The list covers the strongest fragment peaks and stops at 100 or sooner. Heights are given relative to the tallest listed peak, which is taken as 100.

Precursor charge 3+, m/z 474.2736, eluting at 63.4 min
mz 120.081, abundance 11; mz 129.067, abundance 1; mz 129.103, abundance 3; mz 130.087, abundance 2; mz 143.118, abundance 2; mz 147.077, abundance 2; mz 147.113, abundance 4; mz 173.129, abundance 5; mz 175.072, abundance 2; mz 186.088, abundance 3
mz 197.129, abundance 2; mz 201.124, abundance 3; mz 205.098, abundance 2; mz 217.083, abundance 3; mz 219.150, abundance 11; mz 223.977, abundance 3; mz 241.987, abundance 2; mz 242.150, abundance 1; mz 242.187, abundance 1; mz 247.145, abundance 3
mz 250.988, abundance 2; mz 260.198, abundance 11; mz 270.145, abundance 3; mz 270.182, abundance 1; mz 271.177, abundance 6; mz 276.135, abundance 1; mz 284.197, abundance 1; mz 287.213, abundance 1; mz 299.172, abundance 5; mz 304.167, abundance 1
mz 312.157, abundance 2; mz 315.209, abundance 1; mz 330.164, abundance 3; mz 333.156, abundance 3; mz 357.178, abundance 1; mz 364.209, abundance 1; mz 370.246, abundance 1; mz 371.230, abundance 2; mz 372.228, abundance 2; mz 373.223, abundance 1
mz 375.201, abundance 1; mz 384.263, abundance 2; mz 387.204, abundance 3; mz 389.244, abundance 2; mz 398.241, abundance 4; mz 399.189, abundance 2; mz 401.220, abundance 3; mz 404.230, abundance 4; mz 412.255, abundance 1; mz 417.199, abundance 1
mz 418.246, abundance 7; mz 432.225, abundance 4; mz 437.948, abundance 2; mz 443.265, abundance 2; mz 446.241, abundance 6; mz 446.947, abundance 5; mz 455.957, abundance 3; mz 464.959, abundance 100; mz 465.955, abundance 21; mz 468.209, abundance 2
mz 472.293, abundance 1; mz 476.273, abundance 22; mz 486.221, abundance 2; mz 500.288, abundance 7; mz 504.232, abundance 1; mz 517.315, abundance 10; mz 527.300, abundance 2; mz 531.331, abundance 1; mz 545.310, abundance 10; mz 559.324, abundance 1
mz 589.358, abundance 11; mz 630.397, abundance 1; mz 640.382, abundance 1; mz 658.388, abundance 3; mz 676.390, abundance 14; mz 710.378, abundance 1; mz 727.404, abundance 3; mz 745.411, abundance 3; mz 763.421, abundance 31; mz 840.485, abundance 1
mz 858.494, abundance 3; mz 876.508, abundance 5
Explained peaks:
147.113  y1 +K
260.198  y2 +L
389.244  y3 +E
476.273  y4 +S
589.358  y5 +I
676.390  y6 +S
763.421  y7 +S
876.508  y8 +L
559.324  y11²⁺ +AGL
373.223  y11³⁺
247.145  b2 +VF
304.167  b3 +G
375.201  b4 +A
432.225  b5 +G
545.310  b6 +L
658.388  b7 +L
129.103  y1-H2O
130.087  y1-NH3
242.187  y2-H2O
371.230  y3-H2O
858.494  y8-H2O
527.300  b6-H2O
640.382  b7-H2O
219.150  a2
404.230  a5
517.315  a6
630.397  a7
186.088  internal GAG
242.150  internal AGL
276.135  internal FGA
284.197  internal GLL
299.172  internal GAGL
333.156  internal FGAG
417.199  internal SISE
120.081  immonium F
Best match: VFGAGLLSSISELK - high
PTMs: none; Precursor mass error: +1.2 ppm; Bond coverage: 12 of 13; Protein: Tryptophan 5-hydroxylase 1 (TPH1, P17752); Location: 329-342; Species: Homo sapiens

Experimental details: The biological source of the sample is Homo sapiens. Digestion was done with trypsin. Tandem mass spectra were obtained by HCD.